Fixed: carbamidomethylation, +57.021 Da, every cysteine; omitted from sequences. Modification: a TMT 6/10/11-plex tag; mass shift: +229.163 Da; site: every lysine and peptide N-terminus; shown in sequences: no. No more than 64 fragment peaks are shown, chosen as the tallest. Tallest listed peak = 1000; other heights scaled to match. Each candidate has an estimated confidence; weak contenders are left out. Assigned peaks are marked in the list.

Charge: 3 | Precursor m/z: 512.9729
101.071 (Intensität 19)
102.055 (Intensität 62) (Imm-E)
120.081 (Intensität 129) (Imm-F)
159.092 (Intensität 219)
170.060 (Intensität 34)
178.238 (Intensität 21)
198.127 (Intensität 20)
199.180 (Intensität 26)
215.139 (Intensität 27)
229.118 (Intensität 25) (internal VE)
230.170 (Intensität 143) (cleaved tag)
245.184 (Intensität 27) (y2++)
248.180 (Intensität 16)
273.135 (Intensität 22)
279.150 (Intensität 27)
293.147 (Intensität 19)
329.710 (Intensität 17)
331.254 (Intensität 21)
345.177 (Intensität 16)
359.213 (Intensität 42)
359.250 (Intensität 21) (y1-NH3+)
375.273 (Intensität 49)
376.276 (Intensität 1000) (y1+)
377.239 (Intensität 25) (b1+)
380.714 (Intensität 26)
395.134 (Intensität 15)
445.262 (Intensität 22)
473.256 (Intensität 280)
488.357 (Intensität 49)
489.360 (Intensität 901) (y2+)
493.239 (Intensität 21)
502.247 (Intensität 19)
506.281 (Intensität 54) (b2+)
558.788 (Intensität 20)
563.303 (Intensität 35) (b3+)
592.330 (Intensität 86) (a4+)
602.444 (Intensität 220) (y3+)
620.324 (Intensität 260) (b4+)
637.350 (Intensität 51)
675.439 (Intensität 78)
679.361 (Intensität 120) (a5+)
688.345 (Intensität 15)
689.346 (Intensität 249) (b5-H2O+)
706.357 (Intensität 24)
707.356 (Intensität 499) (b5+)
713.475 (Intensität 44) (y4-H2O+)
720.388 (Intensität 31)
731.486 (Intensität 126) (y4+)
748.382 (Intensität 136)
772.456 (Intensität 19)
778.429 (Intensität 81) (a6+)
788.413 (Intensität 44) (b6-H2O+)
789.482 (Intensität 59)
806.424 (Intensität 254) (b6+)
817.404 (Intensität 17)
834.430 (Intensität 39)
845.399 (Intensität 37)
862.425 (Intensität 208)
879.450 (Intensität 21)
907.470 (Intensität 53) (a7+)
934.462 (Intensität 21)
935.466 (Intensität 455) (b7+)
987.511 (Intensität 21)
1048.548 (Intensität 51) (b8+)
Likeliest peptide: FEGGSVELLK
P(correct): 0.99
Modifications: only the fixed ones; Monoisotopic mass: 1535.8965 Da; Error: +0.2 ppm; Explained intensity: 73%; Bond coverage: 9 of 9; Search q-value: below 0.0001; Taxon: Felis catus; Measured neutral mass: 1535.897 Da; Stretches of unproven order: none

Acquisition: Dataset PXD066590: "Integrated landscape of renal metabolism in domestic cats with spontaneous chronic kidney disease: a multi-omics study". Source organism: Felis catus. Conditions of this sample: material: kidney medulla. Digestion of the proteins employed trypsin. Measurements were performed with Orbitrap Fusion Lumos as the instrument.